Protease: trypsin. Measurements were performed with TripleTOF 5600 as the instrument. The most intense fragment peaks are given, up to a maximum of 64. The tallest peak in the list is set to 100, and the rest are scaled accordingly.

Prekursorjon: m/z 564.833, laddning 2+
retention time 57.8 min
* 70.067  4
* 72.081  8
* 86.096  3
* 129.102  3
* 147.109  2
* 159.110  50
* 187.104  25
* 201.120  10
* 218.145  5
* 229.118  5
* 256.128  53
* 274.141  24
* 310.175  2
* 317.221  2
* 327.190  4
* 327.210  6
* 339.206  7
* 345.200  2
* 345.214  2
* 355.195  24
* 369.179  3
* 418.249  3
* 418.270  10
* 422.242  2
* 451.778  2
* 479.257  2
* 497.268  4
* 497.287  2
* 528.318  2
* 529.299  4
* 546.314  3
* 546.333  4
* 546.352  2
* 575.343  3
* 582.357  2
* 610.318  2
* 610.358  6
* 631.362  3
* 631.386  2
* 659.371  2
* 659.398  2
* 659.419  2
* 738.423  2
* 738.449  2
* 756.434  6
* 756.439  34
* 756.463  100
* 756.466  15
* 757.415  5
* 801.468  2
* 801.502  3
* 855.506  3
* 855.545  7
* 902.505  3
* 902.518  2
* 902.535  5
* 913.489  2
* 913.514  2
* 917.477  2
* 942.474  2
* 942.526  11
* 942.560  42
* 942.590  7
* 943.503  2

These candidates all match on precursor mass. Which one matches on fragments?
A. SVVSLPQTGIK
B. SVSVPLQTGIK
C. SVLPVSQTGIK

Candidate B, SVSVPLQTGIK. Matching b and y ions: 8 for A, 10 for B and 6 for C.

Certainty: very high
Peak identities:
* 70.07 = imm. P
* 72.08 = imm. V
* 86.10 = imm. L/I
* 129.10 = y1-H2O
* 147.11 = y1
* 159.11 = a2
* 187.10 = b2
* 256.13 = b3-H2O
* 274.14 = b3
* 317.22 = y3
* 339.21 = internal PLQ
* 355.20 = b4-H2O
* 418.27 = y4
* 497.27 = internal PLQTG
* 528.32 = y5-H2O
* 529.30 = y5-NH3
* 546.33 = y5
* 610.36 = internal PLQTGI
* 659.42 = y6
* 738.45 = y7-H2O
* 756.46 = y7
* 855.55 = y8
* 942.56 = y9